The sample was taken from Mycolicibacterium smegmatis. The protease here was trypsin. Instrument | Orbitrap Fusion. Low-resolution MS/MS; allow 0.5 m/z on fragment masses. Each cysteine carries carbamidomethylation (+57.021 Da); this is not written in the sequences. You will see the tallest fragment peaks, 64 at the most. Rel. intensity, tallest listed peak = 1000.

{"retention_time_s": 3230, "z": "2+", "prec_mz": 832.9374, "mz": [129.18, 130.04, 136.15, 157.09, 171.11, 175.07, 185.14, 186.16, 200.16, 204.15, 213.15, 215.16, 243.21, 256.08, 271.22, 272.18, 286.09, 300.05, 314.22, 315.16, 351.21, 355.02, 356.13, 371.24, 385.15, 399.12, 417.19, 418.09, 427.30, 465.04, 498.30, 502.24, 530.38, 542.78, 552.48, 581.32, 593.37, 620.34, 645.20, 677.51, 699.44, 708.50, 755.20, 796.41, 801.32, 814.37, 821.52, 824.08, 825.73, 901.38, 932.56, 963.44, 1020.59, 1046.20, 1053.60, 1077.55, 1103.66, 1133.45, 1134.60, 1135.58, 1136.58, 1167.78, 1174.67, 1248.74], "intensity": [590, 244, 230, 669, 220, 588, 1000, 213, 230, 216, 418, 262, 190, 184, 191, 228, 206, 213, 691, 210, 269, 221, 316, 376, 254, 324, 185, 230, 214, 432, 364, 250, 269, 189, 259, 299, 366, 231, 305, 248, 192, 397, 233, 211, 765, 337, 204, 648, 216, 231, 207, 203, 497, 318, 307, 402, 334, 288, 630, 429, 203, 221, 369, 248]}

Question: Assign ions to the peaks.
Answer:
185.14  b2
314.22  b3
157.09  a2
824.08  p-H2O(2+)
129.18  y1-H2O
1020.59  y9
708.50  y6
593.37  y5
498.30  b5
645.20  b6
351.21  y3
204.15  y2
427.30  b4
932.56  y8-NH3
286.09  a3
821.52  y7

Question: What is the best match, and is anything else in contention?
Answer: ALELAM[Oxidation]AQIDKNFGK
Reliability: 99%